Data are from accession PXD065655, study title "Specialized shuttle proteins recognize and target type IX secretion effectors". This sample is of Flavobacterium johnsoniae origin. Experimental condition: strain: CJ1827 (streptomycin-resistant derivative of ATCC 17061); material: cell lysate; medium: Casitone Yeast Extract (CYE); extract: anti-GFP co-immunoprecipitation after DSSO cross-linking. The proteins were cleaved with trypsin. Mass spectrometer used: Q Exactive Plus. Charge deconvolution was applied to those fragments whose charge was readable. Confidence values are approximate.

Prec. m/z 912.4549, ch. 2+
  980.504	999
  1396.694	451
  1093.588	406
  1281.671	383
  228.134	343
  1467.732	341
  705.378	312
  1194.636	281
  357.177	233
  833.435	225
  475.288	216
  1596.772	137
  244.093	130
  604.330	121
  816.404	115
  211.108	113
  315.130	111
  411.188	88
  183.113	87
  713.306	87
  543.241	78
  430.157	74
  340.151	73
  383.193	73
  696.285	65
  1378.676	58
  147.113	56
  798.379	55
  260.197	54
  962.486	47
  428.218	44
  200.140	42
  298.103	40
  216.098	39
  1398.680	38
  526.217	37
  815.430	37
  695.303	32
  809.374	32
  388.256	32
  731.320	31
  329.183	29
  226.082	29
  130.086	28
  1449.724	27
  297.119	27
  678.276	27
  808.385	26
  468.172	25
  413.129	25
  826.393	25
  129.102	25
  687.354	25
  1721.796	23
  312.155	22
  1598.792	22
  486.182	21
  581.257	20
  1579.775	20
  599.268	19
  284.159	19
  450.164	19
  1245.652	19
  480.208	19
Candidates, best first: {"LNEADSTIFQTESQLK": 0.99}
Modifications: none; Calculated monoisotopic mass: 1822.8949 Da; Intensity explained: 89%; Cleavages seen: 14 of 15; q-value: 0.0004; From protein: Chaperone protein DnaK (dnaK, A5FGL1); Position in protein: 530-545
Identified fragments:
  980.504	999 y_8
  1396.694	451 y_12
  1093.588	406 y_9
  1281.671	383 y_11
  228.134	343 b_2
  1467.732	341 y_13
  705.378	312 y_6
  1194.636	281 y_10
  357.177	233 b_3
  833.435	225 y_7
  475.288	216 y_4
  1596.772	137 y_14
  244.093	130 int. NE
  604.330	121 y_5
  816.404	115 y_7-NH3
  211.108	113 b_2-NH3
  315.130	111 int. NEA
  411.188	88 b_4-NH3
  183.113	87 unassigned
  713.306	87 b_7-H2O
  543.241	78 b_5
  430.157	74 int. NEAD
  340.151	73 b_3-NH3
  383.193	73 unassigned
  696.285	65 unassigned
  1378.676	58 y_12-H2O
  147.113	56 y_1
  798.379	55 unassigned
  260.197	54 y_2
  962.486	47 y_8-H2O
  428.218	44 b_4
  200.140	42 a_2
  298.103	40 unassigned
  216.098	39 int. SQ
  1398.680	38 unassigned
  526.217	37 b_5-NH3
  815.430	37 y_7-H2O
  695.303	32 unassigned
  809.374	32 unassigned
  388.256	32 y_3
  731.320	31 b_7
  329.183	29 a_3
  226.082	29 int. NE-H2O
  130.086	28 y_1-NH3
  1449.724	27 y_13-H2O
  297.119	27 int. NEA-H2O
  678.276	27 unassigned
  808.385	26 unassigned
  468.172	25 unassigned
  413.129	25 unassigned
  826.393	25 b_8-H2O
  129.102	25 y_1-H2O
  687.354	25 unassigned
  1721.796	23 unassigned
  312.155	22 unassigned
  1598.792	22 unassigned
  486.182	21 unassigned
  581.257	20 unassigned
  1579.775	20 unassigned
  599.268	19 unassigned
  284.159	19 unassigned
  450.164	19 unassigned
  1245.652	19 unassigned
  480.208	19 unassigned